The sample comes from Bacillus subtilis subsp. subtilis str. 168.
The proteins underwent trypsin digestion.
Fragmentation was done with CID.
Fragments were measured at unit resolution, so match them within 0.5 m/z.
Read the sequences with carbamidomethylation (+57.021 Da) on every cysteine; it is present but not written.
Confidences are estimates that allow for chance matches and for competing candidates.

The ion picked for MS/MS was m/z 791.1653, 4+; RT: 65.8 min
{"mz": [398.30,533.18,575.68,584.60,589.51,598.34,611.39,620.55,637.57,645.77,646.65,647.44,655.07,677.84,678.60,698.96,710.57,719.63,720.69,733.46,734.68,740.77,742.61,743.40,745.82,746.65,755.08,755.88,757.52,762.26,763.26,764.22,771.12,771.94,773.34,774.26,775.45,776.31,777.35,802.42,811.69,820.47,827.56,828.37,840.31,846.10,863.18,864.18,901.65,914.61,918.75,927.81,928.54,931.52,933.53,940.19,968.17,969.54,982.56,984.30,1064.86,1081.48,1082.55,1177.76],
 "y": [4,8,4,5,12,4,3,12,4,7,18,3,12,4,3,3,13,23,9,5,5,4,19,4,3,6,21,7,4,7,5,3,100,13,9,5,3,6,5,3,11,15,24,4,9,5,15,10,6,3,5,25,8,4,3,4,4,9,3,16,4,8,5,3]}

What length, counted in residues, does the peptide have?
Residue count: 28.

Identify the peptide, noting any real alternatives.
EQIEQAVRQILEAIGEDPNREGLLDTPK (prob. 0.99)

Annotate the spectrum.
y(11)++ = 620.55 | b(11)++ = 655.07 | b(12)++ = 719.63 | y(13)++ = 742.61 | b(13)++ = 755.08 | y(14)++ = 771.12 | b(14)++ = 811.69 | y(15)++ = 827.56 | b(15)++ = 840.31 | y(16)++ = 863.18 | y(17)++ = 927.81 | y(18)++ = 984.30